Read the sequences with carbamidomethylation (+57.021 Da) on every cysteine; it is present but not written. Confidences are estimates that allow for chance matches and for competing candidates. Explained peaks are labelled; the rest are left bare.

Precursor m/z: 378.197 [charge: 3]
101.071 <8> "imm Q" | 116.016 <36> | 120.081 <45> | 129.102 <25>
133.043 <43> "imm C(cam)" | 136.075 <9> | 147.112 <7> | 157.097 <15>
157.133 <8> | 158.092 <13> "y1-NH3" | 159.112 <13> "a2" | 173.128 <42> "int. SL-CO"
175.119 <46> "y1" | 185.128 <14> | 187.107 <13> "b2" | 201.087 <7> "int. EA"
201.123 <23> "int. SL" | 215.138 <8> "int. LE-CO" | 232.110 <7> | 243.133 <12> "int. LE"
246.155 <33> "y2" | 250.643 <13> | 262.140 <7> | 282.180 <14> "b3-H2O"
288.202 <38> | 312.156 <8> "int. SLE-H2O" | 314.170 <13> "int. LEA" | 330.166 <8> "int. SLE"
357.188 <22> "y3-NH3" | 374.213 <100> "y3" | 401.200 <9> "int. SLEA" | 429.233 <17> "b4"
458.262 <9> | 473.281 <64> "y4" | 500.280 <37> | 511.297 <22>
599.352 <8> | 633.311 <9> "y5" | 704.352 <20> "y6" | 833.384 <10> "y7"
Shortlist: {"VSLEACVQAR": "firm, 99%"}
Calculated monoisotopic mass: 1131.5706 Da
Matched intensity: 65%
Backbone bonds with an ion: 8 of 9
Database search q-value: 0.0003
From protein: Ribulose bisphosphate carboxylase large chain (rbcL, P06292)
Neutral mass: 1131.569 Da
Order not shown by the fragments: V1-S2

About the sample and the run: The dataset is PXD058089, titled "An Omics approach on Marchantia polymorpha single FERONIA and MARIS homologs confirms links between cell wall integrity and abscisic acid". The sample was obtained from Marchantia polymorpha. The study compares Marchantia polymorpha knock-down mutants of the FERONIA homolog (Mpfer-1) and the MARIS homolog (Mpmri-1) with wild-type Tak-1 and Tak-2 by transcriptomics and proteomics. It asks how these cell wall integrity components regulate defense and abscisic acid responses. Experimental condition: run type: fraction series; material: thallus with rhizoids; pooled conditions: Tak-1, Tak-2, Mpfer-1, Mpmri-1; extract: strong cation exchange fractionation; fraction: SCX fraction 5. The peptides result from digestion with trypsin. The instrument was Q Exactive Plus, and the fragmentation method was HCD.